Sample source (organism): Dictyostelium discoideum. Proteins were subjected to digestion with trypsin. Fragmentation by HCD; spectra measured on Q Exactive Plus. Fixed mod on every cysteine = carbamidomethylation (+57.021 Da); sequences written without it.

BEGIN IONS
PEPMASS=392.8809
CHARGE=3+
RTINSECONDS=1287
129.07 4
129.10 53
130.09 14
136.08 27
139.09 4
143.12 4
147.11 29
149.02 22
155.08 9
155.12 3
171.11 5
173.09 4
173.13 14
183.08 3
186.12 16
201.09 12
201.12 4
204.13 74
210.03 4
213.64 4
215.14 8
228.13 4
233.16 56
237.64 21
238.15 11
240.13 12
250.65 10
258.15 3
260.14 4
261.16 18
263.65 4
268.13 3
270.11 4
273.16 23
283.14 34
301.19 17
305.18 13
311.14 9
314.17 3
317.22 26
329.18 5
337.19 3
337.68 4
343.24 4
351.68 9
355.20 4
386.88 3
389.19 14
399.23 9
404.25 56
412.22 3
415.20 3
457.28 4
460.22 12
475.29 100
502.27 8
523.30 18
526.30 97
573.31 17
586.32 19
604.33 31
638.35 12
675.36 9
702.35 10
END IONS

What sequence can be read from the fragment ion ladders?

Precursor m/z = 392.8809, charge = 3+, neutral mass = 1175.621 Da.

Start at 19.018 (water plus a proton) and follow the y series from the C-terminus:
y1 147.11: +128.09 = K
y2 204.13: +57.02 = G
y3 317.22: +113.09 = L/I
y4 404.25: +87.03 = S
y5 475.29: +71.04 = A
y6 604.33: +129.04 = E
y7 675.36: +71.03 = A
Remaining mass between the last y ion and MH+: 501.27 = a stretch that the mass alone does not identify

b series (read from the N-terminus; start 1.007, a proton):
b2 260.14: +259.13 = maybe K + M; order not shown
b3 389.19: +129.05 = E
b4 502.27: +113.08 = L/I
b5 573.31: +71.04 = A
b6 702.35: +129.04 = E

That gives [259.13 Da]ELAEASLGK; these steps do not settle the rest. Any L could be I.

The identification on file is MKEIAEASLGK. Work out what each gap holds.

The gap of 259.13 is MK, calculated 259.135.
Whole peptide: calculated 1175.622 Da, measured 1175.621.

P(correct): 99%
Marked peaks: y1-H2O = 129.10, y1-NH3 = 130.09, internal LG-CO = 143.12, y1 = 147.11, internal LG = 171.11, internal AE-CO = 173.09, internal SL-CO = 173.13, internal AE-H2O = 183.08, y2-H2O = 186.12, internal AE = 201.09, internal SL = 201.12, y2 = 204.13, y5++ = 238.15, internal KE-H2O = 240.13, internal KE = 258.15, b2 = 260.14, internal EIA = 314.17, y3 = 317.22, y7-H2O++ = 329.18, b6++ = 351.68, precursor-H2O+++ = 386.88, b3 = 389.19, y4 = 404.25, y5-H2O = 457.28, y5 = 475.29, b4 = 502.27, y10++ = 523.30, b5 = 573.31, y6-H2O = 586.32, y6 = 604.33, y7 = 675.36, b6 = 702.35